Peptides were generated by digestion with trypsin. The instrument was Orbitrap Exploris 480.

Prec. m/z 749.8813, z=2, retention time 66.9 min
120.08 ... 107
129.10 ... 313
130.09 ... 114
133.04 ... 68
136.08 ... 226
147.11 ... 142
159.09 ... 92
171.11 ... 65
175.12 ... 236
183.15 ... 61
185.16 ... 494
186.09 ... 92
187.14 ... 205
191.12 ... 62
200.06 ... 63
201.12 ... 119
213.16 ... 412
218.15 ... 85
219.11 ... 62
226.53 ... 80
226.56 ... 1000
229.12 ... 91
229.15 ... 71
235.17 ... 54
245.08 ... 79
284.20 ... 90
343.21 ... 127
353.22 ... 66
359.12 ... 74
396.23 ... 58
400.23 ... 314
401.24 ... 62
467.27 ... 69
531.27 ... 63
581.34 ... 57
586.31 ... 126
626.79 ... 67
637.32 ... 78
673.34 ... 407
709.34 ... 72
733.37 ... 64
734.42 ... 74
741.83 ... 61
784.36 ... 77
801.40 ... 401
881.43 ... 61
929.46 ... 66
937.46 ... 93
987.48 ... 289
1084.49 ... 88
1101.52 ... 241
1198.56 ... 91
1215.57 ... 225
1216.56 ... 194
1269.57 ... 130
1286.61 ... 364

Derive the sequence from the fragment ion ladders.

The precursor ion at m/z 749.8813 carries charge 2+, so its neutral mass is 1497.748 Da.

With water plus a proton (19.018) as the starting point, the y ladder from the C-terminus reads:
y1 175.12: +156.10 = R
y3 343.21: +168.09 = a gap (could be A + P, in either order)
y4 400.23: +57.02 = G
y5 586.31: +186.08 = W
y6 673.34: +87.03 = S
y7 801.40: +128.06 = Q
y8 987.48: +186.08 = W
y9 1101.52: +114.04 = N
y10 1215.57: +114.05 = N
y11 1286.61: +71.04 = A
Whole peptide (MH+) minus the last y ion: 212.15 = a gap (could be L/I + V, in either order)

In the b series, reading runs from the N-terminus and begins at a proton (1.007):
b2 213.16: +212.15 = a gap (could be L/I + V, in either order)
b3 284.20: +71.04 = A

So far the sequence reads [212.15 Da]ANNWQSWG[168.09 Da]R, with masses in place of the unread parts.

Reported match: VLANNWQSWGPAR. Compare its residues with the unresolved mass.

212.15 = VL (calculated 212.152)
168.09 = PA (calculated 168.090)
Calculated mass 1497.748 Da; observed 1497.748 Da.

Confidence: 99%
Marked peaks: a2+ (185.16), b2+ (213.16), y6+ (673.34), y7+ (801.40), y11+ (1286.61), y4+ (400.23), y8+ (987.48), y9+ (1101.52), y1+ (175.12), y10+ (1215.57), y11-NH3+ (1269.57), y3+ (343.21), y5+ (586.31), Imm-W (159.09), internal AN (186.09), b3+ (284.20), y9-NH3+ (1084.49)